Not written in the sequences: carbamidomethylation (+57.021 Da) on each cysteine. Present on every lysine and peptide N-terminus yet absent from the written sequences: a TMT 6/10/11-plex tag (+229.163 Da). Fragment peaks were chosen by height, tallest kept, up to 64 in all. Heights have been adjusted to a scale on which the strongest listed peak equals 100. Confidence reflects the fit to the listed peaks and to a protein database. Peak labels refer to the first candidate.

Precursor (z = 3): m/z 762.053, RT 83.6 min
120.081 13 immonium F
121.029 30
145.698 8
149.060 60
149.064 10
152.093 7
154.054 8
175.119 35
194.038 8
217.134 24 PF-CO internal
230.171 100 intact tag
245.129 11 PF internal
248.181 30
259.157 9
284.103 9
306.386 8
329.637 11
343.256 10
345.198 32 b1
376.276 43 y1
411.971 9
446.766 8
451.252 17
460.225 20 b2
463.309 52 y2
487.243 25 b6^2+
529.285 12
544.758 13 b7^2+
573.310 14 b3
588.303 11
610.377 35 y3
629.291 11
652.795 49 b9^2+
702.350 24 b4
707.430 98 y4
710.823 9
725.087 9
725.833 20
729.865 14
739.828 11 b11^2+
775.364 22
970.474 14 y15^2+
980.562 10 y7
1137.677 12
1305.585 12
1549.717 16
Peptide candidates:
1. N[Deamidated]DLERDDTDSSVPFSK: 0.99
Calculated mass: 2283.1272 Da; Intensity explained: 58%; Protein match: Sprouty-related, EVH1 domain-containing protein 1 (Spred1, Q924S8); Location: 270-285; Measured neutral mass: 2283.137 Da; Stretches of unproven order: R5-D6, T8-D9

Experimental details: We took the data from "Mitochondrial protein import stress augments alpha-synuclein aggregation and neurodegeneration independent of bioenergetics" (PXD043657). Source species: Mus musculus. Sample details: material: spinal cord, Triton X-100 insoluble fraction; extract: 0.5% Triton X-100 insoluble fraction. Protease: trypsin. Measurements were performed with Orbitrap Fusion Lumos as the instrument.